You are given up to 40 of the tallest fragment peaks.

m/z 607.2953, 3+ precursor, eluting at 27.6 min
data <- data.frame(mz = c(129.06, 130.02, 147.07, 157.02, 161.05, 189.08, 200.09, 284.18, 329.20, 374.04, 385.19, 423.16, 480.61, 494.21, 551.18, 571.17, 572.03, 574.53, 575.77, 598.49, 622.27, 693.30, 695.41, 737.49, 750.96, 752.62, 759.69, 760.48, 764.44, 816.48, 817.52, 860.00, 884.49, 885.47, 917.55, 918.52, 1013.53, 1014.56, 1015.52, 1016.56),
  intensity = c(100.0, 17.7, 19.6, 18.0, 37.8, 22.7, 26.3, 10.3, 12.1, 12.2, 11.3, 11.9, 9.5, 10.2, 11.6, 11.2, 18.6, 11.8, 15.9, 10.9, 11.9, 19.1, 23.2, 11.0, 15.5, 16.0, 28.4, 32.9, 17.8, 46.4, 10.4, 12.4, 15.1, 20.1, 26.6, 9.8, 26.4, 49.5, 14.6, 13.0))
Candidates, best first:
1. TSLEDEEVFEQKHTK	99%
PTMs: none; Precursor error: +0.3 ppm; Protein: Mitochondrial tRNA-specific 2-thiouridylase 1 (Trmu, Q9DAT5); Taxon: Mus musculus
Assignments: 147.07 (y1), 385.19 (y3), 917.55 (y7), 695.41 (y11²⁺), 759.69 (y12²⁺), 816.48 (y13²⁺), 860.00 (y14²⁺), 189.08 (b2), 129.06 (y1-H2O), 750.96 (y12-H2O²⁺), 284.18 (b3-H2O), 885.47 (b8-H2O), 161.05 (a2), 918.52 (y7 isotope)

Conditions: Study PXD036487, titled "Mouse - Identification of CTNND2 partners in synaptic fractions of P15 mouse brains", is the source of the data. Organism(s): Mus musculus. Experimental condition: strain: Swiss; material: brain synaptic membrane fraction; time: postnatal day 15. The protease here was trypsin. Instrument: Orbitrap Fusion (fragmentation by HCD). Fragment masses are of low resolution, good to about 0.5 m/z.